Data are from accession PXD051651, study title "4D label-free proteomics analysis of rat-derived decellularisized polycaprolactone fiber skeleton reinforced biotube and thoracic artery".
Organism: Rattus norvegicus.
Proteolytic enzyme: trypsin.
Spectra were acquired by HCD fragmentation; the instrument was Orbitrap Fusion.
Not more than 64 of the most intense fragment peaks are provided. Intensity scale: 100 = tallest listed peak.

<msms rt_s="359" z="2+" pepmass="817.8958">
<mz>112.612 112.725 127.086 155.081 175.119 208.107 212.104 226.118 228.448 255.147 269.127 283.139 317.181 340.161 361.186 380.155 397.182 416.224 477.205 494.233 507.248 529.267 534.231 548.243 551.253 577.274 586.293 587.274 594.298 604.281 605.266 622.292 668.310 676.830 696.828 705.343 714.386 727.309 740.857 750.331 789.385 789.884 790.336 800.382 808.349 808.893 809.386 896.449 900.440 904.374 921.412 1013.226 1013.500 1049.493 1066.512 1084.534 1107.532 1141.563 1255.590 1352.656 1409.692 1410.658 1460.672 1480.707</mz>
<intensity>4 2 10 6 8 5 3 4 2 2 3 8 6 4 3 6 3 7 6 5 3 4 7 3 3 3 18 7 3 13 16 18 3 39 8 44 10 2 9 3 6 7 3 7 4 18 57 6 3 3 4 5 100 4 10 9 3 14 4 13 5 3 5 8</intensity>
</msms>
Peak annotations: 1013.500 -> y10; 809.386 -> p-NH3^2; 705.343 -> y15^2; 676.830 -> y14^2; 622.292 -> b8; 808.893 -> p-H2O^2; 586.293 -> y6; 605.266 -> b8-NH3; 1141.563 -> y12; 1352.656 -> y14; 604.281 -> b8-H2O; 1066.512 -> y11-H2O; 127.086 -> a2; 714.386 -> y7; 740.857 -> y16^2; 1084.534 -> y11; 175.119 -> y1; 1480.707 -> y16; 696.828 -> y15-NH3^2; 283.139 -> b4; 534.231 -> b7-NH3; 789.884 -> y17^2 isotope; 477.205 -> b6-NH3; 155.081 -> b2; 789.385 -> y17^2; 1460.672 -> b17; 208.107 -> b3-H2O; 1409.692 -> y15; 494.233 -> b6; 1049.493 -> b12; 529.267 -> y5; 1255.590 -> y13; 226.118 -> b3; 340.161 -> AGPN internal; 921.412 -> b11; 668.310 -> y14-NH3^2; 900.440 -> y9; 594.298 -> a8; 212.104 -> PN internal; 361.186 -> y3; 507.248 -> y10^2; 551.253 -> b7; 904.374 -> b11-NH3
Match: GPAGPNGAP(+15.99)GEKGPAGER
Probability correct: 90%
Modified residues: oxidation on P9
Monoisotopic mass: 1633.7808 Da
Backbone bonds with an ion: 14 of 17
Stretches of unproven order: G10-E11, P14-A15, G16-E17